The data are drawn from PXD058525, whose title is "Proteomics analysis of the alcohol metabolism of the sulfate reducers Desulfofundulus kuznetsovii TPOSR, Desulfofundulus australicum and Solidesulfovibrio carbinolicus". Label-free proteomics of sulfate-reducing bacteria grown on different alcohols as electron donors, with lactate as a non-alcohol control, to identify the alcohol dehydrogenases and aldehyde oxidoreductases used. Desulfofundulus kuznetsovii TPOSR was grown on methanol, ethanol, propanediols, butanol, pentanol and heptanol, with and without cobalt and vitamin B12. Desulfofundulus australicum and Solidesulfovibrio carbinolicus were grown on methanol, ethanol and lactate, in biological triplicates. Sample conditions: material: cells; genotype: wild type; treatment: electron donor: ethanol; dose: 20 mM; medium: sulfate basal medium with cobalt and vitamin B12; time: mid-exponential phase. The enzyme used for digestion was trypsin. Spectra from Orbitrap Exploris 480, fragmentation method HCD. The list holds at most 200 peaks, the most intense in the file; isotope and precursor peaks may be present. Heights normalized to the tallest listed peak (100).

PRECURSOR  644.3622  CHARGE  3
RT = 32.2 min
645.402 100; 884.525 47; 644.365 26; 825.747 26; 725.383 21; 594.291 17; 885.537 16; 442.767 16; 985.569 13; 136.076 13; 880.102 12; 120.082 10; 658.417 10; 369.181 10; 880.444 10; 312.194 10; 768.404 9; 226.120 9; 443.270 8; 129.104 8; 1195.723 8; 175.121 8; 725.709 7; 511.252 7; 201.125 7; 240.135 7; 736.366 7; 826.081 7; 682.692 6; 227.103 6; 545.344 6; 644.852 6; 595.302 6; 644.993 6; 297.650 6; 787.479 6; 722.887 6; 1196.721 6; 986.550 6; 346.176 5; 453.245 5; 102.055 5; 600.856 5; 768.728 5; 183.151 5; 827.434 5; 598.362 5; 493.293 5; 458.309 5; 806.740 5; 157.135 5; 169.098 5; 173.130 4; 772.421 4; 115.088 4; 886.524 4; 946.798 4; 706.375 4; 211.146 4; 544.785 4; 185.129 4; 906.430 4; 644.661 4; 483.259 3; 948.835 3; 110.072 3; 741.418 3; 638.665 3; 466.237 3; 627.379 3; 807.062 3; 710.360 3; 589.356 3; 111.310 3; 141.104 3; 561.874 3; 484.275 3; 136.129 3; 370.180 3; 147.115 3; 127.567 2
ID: AAPAAEPQPLTPELSAIVR - high, 99%
Elemental formula: C86H143N23O27
Calculated monoisotopic mass: 1930.0524 Da
Explained intensity: 39%
Source protein: RNA-binding protein KhpB (khpB, A0A4P6HI69)
Position in protein: 202-220
Observed mass: 1930.065 Da
Stretches of unproven order: A1-P3, A4-E6, P7-Q8, P9-L10, A16-V18
Annotation: y1 = 175.121, y4 = 458.309, y5 = 545.344, y6 = 658.417, y7 = 787.479, y8 = 884.525, y8++ = 442.767, y9 = 985.569, y9++ = 493.293, y11 = 1195.723, y11++ = 598.362, b3 = 240.135, b6 = 511.252, b8 = 736.366, y9-H2O++ = 484.275, y11-H2O++ = 589.356, a2 = 115.088, a6 = 483.259, p+++ = 644.365, PLT internal = 312.194, PAAE internal = 369.181, PAAEPQ internal = 594.291, E immonium = 102.055, y8++ isotope = 443.270, y8 isotope = 885.537, y11 isotope = 1196.721